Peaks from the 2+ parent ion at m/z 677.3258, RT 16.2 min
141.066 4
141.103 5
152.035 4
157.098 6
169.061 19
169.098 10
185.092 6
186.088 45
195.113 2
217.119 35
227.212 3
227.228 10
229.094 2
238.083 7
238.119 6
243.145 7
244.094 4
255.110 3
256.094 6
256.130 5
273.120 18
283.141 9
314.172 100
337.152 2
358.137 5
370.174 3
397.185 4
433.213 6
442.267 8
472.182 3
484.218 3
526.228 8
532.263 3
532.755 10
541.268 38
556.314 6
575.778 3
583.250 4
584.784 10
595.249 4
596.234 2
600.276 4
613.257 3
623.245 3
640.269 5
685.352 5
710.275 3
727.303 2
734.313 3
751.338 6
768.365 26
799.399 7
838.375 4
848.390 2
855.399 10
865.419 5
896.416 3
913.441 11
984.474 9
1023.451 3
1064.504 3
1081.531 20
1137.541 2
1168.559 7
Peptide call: GQSPANNENKPPT [99%]
Mods: none | Chemical formula: C55H88N18O22 | Calculated mass: 1352.6321 Da | Backbone bonds with an ion: 10 of 12 | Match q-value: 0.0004 | From protein: Zgc:55673 protein (lsm14b, A8E580) | Location: 204-216 | Precursor neutral mass: 1352.637 Da | Termini: one end was not made by the enzyme | Order not fixed by the main ion series: G1-Q2, P12-T13
Matched peaks:
141.103,int. PA-CO
157.098,int. SP-CO
169.061,b2-NH3
169.098,int. PA
185.092,int. SP
186.088,b2
195.113,int. PP
217.119,y2
229.094,int. NN
238.119,int. SPA-H2O
243.145,int. NK
244.094,int. NE
255.110,b3-H2O
256.094,b3-NH3
256.130,int. SPA
273.120,b3
283.141,int. PAN
314.172,y3
358.137,int. NNE
370.174,b4
397.185,int. PANN
442.267,y4
472.182,int. NNEN
526.228,int. PANNE
532.263,y10-H2O^2
532.755,y10-NH3^2
541.268,y10^2
556.314,y5
575.778,y11-H2O^2
584.784,y11^2
640.269,int. PANNEN
685.352,y6
799.399,y7
896.416,y8-NH3
913.441,y8
984.474,y9
1023.451,b10-NH3
1064.504,y10-NH3
1081.531,y10
1137.541,b11
1168.559,y11

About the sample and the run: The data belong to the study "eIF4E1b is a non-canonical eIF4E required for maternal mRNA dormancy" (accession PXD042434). The sample was obtained from Danio rerio. Protein digestion was performed with trypsin. Ions fragmented via HCD.